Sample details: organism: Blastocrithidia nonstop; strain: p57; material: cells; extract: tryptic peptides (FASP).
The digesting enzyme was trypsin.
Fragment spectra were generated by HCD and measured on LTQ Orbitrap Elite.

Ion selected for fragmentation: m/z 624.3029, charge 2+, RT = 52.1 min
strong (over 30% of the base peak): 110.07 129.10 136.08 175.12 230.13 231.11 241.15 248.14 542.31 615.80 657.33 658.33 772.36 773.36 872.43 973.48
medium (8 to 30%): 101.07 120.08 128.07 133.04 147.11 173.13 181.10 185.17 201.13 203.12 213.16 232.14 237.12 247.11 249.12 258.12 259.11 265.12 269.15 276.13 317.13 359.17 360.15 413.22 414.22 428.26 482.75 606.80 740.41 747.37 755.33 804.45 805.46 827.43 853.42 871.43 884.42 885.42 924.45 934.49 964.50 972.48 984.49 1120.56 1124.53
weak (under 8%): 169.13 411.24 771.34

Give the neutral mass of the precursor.
By the relation M = (m/z − 1.00728) × 2, M is 1246.591 Da.

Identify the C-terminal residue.
Residue: arginine (R).

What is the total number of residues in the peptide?
Length: 11 residues.

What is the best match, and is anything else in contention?
- QFTVN[+0.9840]DNPVGR - 0.99

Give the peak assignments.
* 772.36 = y7
* 248.14 = a2
* 615.80 = parent-NH3(2+)
* 542.31 = y5
* 657.33 = y6
* 175.12 = y1
* 972.48 = y9
* 428.26 = y4
* 120.08 = imm F
* 360.15 = b3-NH3
* 232.14 = y2
* 258.12 = b2-H2O
* 359.17 = b3-H2O
* 871.43 = y8
* 755.33 = y7-NH3
* 101.07 = a1
* 276.13 = b2
* 853.42 = y8-H2O
* 259.11 = b2-NH3
* 411.24 = y4-NH3

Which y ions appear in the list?
y1, y2, y4, y5, y6, y7, y8 and y9.

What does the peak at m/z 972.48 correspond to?
The ion y9 accounts for m/z 972.48: the last 9 residues (TVNDNPVGR), charge 1+.

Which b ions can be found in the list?
b2.